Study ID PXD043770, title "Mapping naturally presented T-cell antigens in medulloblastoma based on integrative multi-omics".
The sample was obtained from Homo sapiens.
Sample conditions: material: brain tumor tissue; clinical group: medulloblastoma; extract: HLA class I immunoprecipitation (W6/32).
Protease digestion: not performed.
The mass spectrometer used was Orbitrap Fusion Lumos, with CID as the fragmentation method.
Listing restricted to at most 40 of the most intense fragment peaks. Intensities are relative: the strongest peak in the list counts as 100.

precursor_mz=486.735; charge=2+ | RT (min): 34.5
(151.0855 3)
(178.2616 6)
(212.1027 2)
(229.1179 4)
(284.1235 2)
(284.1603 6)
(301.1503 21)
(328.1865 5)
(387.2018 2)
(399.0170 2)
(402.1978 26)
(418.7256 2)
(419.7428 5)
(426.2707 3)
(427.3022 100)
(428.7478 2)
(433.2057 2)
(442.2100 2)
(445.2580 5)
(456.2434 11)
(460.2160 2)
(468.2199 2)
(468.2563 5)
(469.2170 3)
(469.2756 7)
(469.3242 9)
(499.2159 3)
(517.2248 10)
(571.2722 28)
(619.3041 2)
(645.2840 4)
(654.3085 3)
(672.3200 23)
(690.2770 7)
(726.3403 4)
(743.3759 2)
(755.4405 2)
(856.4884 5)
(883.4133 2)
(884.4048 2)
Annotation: y3 (301.15) | y4 (402.20) | y5 (517.22) | y6 (645.28) | b2 (229.12) | b3 (328.19) | b4 (456.24) | b5 (571.27) | b6 (672.32) | b8 (883.41) | y3-NH3 (284.12) | y5-H2O (499.22) | y7-H2O (726.34) | b6-H2O (654.31) | int. PN (212.10)
Match: VEVQDTPNA [99%]
Modifications: none
Formula: C40H65N11O17
Share of listed intensity explained: 44%
Backbone bonds with an ion: 6 of 8
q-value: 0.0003
Protein: NADH dehydrogenase [ubiquinone] 1 alpha subcomplex assembly factor 3 (NDUFAF3, Q9BU61)
Neutral mass: 971.455 Da